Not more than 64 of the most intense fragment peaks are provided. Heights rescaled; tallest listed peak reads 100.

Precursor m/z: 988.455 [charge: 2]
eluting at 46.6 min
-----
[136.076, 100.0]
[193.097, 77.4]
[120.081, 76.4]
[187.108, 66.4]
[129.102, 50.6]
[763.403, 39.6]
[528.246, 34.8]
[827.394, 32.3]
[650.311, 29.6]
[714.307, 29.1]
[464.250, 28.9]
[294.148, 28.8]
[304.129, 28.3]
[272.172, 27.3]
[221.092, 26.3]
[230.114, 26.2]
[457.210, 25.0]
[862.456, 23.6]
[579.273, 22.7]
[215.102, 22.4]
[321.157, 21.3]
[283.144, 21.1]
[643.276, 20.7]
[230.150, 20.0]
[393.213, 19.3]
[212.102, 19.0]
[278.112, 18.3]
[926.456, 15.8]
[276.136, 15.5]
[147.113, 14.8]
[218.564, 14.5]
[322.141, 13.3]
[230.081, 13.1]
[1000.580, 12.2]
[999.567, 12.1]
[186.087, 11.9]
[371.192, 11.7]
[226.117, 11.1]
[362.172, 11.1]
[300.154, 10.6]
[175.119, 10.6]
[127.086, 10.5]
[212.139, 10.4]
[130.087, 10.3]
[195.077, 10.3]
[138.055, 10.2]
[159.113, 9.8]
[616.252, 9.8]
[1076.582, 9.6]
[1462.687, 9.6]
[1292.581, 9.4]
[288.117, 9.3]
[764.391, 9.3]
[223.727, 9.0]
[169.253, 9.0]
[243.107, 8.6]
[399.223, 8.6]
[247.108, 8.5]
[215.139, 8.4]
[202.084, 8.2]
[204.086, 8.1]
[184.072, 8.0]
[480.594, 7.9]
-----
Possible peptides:
#1 GYTQGGSNADVVLADAYM(+15.99)K (very high)
Modifications: oxidation on M18
Molecular formula: C84H130N22O31S
Calculated mass: 1974.8993 Da
Explained intensity: 53%
Cleavages seen: 10 of 18
Residues whose order the peaks leave open: G1-Y2, Q4-V11
Fragment ions:
m/z 147.113: y1 +K
m/z 294.148: y2 +M(+15.99)
m/z 457.210: y3 +Y
m/z 528.246: y4 +A
m/z 643.276: y5 +D
m/z 714.307: y6 +A
m/z 827.394: y7 +L
m/z 926.456: y8 +V
m/z 221.092: b2 +GY
m/z 322.141: b3 +T
m/z 129.102: y1-H2O
m/z 130.087: y1-NH3
m/z 230.150: y2-CH4SO
m/z 276.136: y2-H2O
m/z 393.213: y3-CH4SO
m/z 464.250: y4-CH4SO
m/z 579.273: y5-CH4SO
m/z 650.311: y6-CH4SO
m/z 304.129: b3-H2O
m/z 193.097: a2
m/z 184.072: internal-GGS-H2O
m/z 202.084: internal-GGS
m/z 243.107: internal-QGG
m/z 300.154: internal-LAD
m/z 371.192: internal-LADA
m/z 399.223: internal-VLAD
m/z 136.076: Y immonium

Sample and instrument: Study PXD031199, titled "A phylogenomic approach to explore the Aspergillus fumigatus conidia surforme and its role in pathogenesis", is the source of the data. Sample conditions: material: conidial surface peptides (trypsin shaving); medium: potato dextrose agar. The proteins underwent trypsin digestion. Measured on Q Exactive HF.